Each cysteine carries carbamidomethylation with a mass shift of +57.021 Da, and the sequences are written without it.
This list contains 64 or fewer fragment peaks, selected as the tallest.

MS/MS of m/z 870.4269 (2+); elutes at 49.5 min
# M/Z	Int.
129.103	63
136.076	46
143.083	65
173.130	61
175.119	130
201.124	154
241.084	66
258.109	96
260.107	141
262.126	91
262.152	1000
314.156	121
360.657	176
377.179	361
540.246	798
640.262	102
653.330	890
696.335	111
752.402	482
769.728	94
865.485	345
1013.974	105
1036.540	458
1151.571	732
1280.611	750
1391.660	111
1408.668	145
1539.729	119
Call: LSMQEDGNLVIYDSR 99%
Modified residues: none | Chemical formula: C73H118N20O27S | Calculated mass: 1738.8196 Da | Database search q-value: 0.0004 | Protein: Comitin (comA, Q03380) | Position in protein: 66-80 | Species: Dictyostelium discoideum | Measured neutral mass: 1738.839 Da
Peak assignments:
136.076  Y immonium
173.130  a2
175.119  y1
201.124  b2
258.109  internal QE
260.107  internal MQ
262.152  y2
314.156  b3-H2O
377.179  y3
540.246  y4
653.330  y5
696.335  y12-NH3(2+)
752.402  y6
865.485  y7
1036.540  y9
1151.571  y10
1280.611  y11
1391.660  y12-NH3
1408.668  y12
1539.729  y13

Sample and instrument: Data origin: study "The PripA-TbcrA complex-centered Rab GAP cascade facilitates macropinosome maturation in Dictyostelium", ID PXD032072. Derived from Dictyostelium discoideum. Proteins were proteolysed with trypsin. The instrument was Q Exactive, and the fragmentation method was HCD.